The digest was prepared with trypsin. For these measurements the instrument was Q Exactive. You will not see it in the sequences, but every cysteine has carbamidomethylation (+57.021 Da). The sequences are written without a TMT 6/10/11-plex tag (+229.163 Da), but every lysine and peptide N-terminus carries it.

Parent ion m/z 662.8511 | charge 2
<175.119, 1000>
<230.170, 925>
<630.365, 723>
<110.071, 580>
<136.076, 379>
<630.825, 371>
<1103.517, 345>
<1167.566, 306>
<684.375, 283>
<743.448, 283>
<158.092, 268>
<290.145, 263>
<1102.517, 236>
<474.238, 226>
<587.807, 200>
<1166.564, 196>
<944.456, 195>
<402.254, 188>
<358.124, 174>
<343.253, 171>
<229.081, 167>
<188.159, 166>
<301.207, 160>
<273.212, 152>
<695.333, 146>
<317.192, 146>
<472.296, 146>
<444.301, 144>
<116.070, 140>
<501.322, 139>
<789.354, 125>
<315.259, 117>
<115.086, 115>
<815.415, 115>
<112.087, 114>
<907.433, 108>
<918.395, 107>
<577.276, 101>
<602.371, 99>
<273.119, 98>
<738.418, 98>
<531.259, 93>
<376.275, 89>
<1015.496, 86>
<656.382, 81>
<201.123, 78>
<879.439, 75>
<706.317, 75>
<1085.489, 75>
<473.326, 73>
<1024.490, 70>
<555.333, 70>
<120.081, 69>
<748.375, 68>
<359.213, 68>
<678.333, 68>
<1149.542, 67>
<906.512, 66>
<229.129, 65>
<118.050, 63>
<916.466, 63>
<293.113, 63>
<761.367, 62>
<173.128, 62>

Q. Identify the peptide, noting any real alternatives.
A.
1. ATVELYEDR, very strong

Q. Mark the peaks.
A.
| m/z | ion |
|---|---|
| 112.087 | imm R-NH3 |
| 136.076 | imm Y |
| 158.092 | y1-NH3 |
| 175.119 | y1 |
| 230.170 | whole tag |
| 273.119 | y2-NH3 |
| 273.212 | a1 |
| 290.145 | y2 |
| 301.207 | b1 |
| 402.254 | b2 |
| 473.326 | a3 |
| 501.322 | b3 |
| 602.371 | a4 |
| 630.365 | b4 |
| 695.333 | y5 |
| 743.448 | b5 |
| 906.512 | b6 |
| 1024.490 | y8 |
Probably mixed in: LEM(+15.99)EMEAAR (2+), giving y3 317.192, b2 472.296, y5 577.276, y6 706.317, b4 748.375